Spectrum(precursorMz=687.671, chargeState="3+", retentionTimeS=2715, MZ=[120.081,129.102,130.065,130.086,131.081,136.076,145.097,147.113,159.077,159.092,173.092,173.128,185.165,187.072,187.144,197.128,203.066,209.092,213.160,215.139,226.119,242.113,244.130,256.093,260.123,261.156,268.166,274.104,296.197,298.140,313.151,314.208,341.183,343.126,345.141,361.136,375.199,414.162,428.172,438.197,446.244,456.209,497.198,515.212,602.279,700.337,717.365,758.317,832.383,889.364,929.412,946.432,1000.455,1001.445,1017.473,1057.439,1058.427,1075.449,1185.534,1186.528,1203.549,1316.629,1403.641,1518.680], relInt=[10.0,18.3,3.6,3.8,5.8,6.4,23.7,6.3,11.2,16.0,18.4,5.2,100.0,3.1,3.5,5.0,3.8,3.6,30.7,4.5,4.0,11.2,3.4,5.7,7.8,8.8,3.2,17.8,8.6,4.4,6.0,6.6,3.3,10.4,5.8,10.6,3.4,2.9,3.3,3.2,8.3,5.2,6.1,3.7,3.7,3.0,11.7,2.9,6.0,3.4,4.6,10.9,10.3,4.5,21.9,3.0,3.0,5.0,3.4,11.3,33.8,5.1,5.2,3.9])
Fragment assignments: y1 147.11; y2 261.16; y2++ 131.08; y3 375.20; y6 717.37; y7 832.38; y8 946.43; y9 1017.47; y10 1203.55; y10++ 602.28; y11 1316.63; y13 1518.68; b2 213.16; b3 314.21; y1-H2O 129.10; y1-NH3 130.09; y2-NH3 244.13; y6-NH3 700.34; y8-NH3 929.41; y9-NH3 1000.46; y10-H2O 1185.53; y10-NH3 1186.53; b3-H2O 296.20; a2 185.17; internal-TA-CO 145.10; internal-AS 159.08; internal-TA 173.09; internal-AD 187.07; internal-IT-CO 187.14; internal-IT-H2O 197.13; internal-DS 203.07; internal-IT 215.14; internal-TAS-H2O 242.11; internal-SAD-H2O 256.09; internal-TAS 260.12; internal-SAD 274.10; internal-ASAD 345.14; internal-SADS 361.14; immonium W 159.09
Matches:
1. VITASADSIWANDRDANNK	99%
Mods: none | Chemical formula: C86H137N27O32 | Bonds covered: 12 of 18 | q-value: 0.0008 | Order not shown by the fragments: V1-I2, A4-A6, D7-S8, R14-A16

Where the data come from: Sample conditions: material: conidial surface peptides (trypsin shaving); medium: potato dextrose agar. The sample was digested using trypsin. The instrument used was Q Exactive HF.